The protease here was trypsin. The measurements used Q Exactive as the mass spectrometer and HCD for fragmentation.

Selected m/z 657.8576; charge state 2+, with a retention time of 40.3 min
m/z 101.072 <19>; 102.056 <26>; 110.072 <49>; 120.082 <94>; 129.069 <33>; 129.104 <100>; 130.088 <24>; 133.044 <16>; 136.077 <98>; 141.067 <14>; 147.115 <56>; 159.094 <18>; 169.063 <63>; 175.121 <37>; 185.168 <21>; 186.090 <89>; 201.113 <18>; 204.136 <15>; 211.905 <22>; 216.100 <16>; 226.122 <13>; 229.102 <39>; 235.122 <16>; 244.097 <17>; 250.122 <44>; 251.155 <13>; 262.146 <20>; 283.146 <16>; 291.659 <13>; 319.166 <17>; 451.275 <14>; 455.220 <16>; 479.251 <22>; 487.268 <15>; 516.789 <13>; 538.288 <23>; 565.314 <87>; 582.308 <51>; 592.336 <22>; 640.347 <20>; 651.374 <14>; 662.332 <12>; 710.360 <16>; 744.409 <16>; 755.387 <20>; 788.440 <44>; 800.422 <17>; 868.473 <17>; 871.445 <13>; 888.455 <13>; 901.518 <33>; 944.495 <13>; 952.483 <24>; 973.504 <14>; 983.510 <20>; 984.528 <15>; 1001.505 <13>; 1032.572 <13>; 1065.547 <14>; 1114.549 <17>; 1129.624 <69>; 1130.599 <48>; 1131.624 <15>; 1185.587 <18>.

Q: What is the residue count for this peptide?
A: 11 residues long.

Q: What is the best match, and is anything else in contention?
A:
1. GQPMIHIYLDK | 99%

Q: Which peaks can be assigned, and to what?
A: 129.104 (y1-18), 136.077 (imm Y), 186.090 (b2), 565.314 (y9^2), 1129.624 (y9), 169.063 (b2-17), 147.115 (y1), 110.072 (imm H), 788.440 (y6), 901.518 (y7), 130.088 (y1-17), 538.288 (y4), 592.336 (internal PMIHI), 479.251 (internal PMIH), 262.146 (y2), 101.072 (imm Q), 283.146 (b3), 451.275 (y7^2), 651.374 (y5), 516.789 (y8^2), 1032.572 (y8)

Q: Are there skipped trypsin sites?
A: None were missed.

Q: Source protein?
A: RNA-binding protein EWS (EWSR1, Q01844), residues 394 to 404.

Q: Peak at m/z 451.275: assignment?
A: You are looking at y7^2 at m/z 451.275, which corresponds to the last 7 residues (IHIYLDK), charge 2+.

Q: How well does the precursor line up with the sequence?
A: We calculate m/z 657.8474, so the error is +15.5 ppm.